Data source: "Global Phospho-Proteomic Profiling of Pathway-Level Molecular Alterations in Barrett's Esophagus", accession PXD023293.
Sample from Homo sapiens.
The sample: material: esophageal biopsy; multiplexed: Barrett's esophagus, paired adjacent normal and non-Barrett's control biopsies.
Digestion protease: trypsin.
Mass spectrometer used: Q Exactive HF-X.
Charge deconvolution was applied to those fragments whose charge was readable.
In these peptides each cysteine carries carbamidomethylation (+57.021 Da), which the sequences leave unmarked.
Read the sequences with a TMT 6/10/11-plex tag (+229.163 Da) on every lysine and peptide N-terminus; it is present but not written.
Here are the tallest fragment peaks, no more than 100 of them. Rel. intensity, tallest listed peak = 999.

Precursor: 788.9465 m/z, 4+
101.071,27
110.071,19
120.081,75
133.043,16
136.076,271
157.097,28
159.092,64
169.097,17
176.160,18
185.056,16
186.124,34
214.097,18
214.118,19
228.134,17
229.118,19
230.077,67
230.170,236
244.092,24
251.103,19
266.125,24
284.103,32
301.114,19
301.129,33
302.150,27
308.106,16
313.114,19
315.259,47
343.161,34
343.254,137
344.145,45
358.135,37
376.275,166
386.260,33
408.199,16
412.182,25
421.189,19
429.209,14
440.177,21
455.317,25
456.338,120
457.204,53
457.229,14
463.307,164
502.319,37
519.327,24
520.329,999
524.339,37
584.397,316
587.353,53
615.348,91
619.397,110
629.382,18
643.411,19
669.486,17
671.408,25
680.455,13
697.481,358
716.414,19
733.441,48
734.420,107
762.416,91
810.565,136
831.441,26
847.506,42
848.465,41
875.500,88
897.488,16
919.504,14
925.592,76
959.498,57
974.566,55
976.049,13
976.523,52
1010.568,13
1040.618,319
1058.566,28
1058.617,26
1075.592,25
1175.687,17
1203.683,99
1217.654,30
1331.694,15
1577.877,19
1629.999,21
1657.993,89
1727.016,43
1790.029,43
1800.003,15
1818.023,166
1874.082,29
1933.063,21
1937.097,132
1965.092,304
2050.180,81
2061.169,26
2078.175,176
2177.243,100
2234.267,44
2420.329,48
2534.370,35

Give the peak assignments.
376.28 [y1+]; 463.31 [y2+]; 520.33 [y3+]; 619.40 [y4+]; 733.44 [y5+]; 848.47 [y6+]; 919.50 [y7+]; 976.52 [y8+]; 1075.59 [y9+]; 343.25 [b1+]; 456.34 [b2+]; 584.40 [b3+]; 697.48 [b4+]; 810.57 [b5+]; 925.59 [b6+]; 1040.62 [b7+]; 1203.68 [b8+]; 1657.99 [b10+]; 1818.02 [b11+]; 1965.09 [b12+]; 2078.18 [b13+]; 2177.24 [b14+]; 2234.27 [b15+]; 2420.33 [b17+]; 2534.37 [b18+]; 502.32 [y3-H2O+]; 716.41 [y5-NH3+]; 831.44 [y6-NH3+]; 959.50 [y8-NH3+]; 1058.57 [y9-NH3+]; 1933.06 [y14-NH3+]; 680.46 [b4-NH3+]; 1800.00 [b11-H2O+]; 315.26 [a1+]; 669.49 [a4+]; 1175.69 [a8+]; 1630.00 [a10+]; 1790.03 [a11+]; 1937.10 [a12+]; 2050.18 [a13+]; 157.10 [int VG]; 186.12 [int NV-CO]; 214.12 [int NV]; 228.13 [int VGA]; 229.12 [int LD]; 230.08 [int DN]; 244.09 [int GAD]; 301.11 [int ADN]; 308.11 [int CF]; 343.16 [int VGAD]; 344.15 [int LDD]; 358.14 [int GADN]; 421.19 [int CFI]; 455.32 [int PK]; 457.23 [int LLDD]; 615.35 [int PKC]; 762.42 [int PKCF]; 875.50 [int PKCFI]; 974.57 [int PKCFIV]; 101.07 [imm Q]; 120.08 [imm F]; 133.04 [imm C(cam)]; 136.08 [imm Y]; 230.17 [tag ion]

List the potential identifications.
IIQLLDDYPKCFIVGADNVGSK
Estimated confidence: 99%

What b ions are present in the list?
b1, b2, b3, b4, b5, b6, b7, b8, b10, b11, b12, b13, b14, b15, b17 and b18.